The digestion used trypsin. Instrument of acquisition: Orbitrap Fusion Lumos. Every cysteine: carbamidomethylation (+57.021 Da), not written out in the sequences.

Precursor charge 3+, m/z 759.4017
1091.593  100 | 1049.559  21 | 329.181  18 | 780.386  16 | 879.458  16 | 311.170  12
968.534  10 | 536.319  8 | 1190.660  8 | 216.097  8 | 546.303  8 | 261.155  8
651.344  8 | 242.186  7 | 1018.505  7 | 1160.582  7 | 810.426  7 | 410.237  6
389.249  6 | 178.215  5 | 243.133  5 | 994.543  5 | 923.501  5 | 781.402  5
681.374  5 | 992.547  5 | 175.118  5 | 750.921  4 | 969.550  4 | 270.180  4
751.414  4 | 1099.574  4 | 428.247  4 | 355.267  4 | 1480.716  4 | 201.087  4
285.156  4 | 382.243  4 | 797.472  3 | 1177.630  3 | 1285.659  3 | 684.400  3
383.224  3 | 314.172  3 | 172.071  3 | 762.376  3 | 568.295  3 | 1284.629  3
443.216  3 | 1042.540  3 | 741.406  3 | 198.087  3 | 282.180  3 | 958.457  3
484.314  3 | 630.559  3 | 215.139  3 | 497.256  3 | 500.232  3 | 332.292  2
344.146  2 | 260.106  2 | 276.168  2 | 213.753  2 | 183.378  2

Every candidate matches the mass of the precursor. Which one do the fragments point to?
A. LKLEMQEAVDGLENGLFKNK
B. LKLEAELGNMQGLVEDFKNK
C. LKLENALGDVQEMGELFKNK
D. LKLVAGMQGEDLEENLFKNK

Which one? B, LKLEAELGNMQGLVEDFKNK. How many b and y ions does each candidate match? 7 for A, 16 for B, 6 for C and 5 for D.

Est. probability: 99%
Interpreted peaks: b2 (242.19), y2 (261.16), internal GLV (270.18), internal LGN (285.16), internal LEA (314.17), internal VED (344.15), b3 (355.27), y3 (389.25), internal LEAE (443.22), b4 (484.31), y4 (536.32), y5 (651.34), b6 (684.40), y6-H2O (762.38), y6 (780.39), b7 (797.47), y7 (879.46), b9 (968.53), y8 (992.55), y9 (1049.56), b10 (1099.57), y10-NH3 (1160.58), y10 (1177.63)